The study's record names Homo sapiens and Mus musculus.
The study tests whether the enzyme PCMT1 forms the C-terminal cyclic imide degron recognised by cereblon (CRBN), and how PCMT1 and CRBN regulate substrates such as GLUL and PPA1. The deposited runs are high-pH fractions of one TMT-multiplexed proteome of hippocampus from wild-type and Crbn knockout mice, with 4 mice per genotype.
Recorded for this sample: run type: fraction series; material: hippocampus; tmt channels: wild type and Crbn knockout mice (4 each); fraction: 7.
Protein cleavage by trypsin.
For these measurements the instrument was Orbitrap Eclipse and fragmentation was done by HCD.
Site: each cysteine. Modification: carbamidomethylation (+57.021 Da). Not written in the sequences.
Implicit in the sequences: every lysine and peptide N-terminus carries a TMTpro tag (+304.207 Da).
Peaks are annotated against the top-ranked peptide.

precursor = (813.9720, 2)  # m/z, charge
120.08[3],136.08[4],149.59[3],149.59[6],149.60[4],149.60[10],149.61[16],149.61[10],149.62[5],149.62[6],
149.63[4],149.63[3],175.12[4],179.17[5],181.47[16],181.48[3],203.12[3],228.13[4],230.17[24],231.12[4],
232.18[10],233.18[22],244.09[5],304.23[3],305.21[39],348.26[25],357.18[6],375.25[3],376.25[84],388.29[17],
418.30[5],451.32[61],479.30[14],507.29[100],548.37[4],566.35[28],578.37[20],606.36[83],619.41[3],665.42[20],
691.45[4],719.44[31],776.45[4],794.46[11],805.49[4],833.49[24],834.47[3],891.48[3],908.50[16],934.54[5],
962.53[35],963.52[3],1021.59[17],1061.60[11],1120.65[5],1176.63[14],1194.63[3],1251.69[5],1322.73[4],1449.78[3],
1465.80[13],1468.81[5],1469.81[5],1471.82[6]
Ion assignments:
mz,ion
203.12,internal MV-28
228.13,internal LN
231.12,internal MV
244.09,internal NE
305.21,intact tag
348.26,a1
357.18,internal LNE
376.25,b1
451.32,y1
479.30,a2
507.29,b2
566.35,y2
578.37,a3
606.36,b3
665.42,y3
691.45,a4
719.44,b4
776.45,y4-18
794.46,y4
805.49,a5
833.49,b5
891.48,y5-17
908.50,y5
934.54,a6
962.53,b6
1021.59,y6
1061.60,b7
1120.65,y7
1176.63,b8
1251.69,y8
Sequences that fit: {"AMVLNEVDK": "almost certain, 99%"}
Chemical formula: C59[13C]14H125N13[15N]4O21S | Mass error: -0.8 ppm | Share of listed intensity explained: 74% | Backbone bonds with an ion: 8 of 8 | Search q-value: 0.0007 | Precursor neutral mass: 1625.929 Da | Cleavage: one end was not made by the enzyme | Residues the ladder does not order: none